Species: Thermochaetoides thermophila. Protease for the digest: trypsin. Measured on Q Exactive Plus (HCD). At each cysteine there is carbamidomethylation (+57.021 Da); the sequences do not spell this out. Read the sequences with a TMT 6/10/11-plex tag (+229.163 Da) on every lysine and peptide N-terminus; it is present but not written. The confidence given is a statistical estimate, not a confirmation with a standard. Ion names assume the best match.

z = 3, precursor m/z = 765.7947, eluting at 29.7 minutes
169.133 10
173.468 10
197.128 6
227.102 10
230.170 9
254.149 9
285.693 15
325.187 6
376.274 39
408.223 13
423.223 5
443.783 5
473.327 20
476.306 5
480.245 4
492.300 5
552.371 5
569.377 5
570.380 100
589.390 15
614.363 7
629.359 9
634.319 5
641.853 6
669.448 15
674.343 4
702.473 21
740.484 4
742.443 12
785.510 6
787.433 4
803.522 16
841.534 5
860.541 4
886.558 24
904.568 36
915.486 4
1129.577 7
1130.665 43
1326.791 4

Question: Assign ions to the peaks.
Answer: 376.274 = y1 +K; 473.327 = y2 +P; 570.380 = y3 +P; 285.693 = y3^2+; 669.448 = y4 +V; 740.484 = y5 +A; 841.534 = y6 +T; 476.306 = b2 +FV; 589.390 = b3 +I; 702.473 = b4 +I; 803.522 = b5 +T; 904.568 = b6 +T; 1130.665 = b8 +PE; 1326.791 = b10 +PV; 552.371 = y3-H2O; 785.510 = b5-H2O; 886.558 = b6-H2O; 169.133 = internal PV-CO; 197.128 = internal PV; 227.102 = internal PE; 254.149 = internal PVG; 325.187 = internal PVGA; 423.223 = internal PEPV; 480.245 = internal PEPVG; 230.170 = tag ion

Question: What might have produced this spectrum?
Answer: FVIITTPEPVGATAVPPK, 99%
Likely interfering peptide: YVHLPASAVDVQLLEDAAR [z=3] - 492.300 = b2; 629.359 = b3; 674.343 = y6; 742.443 = b4; 787.433 = y7; 915.486 = y8; 1129.577 = y10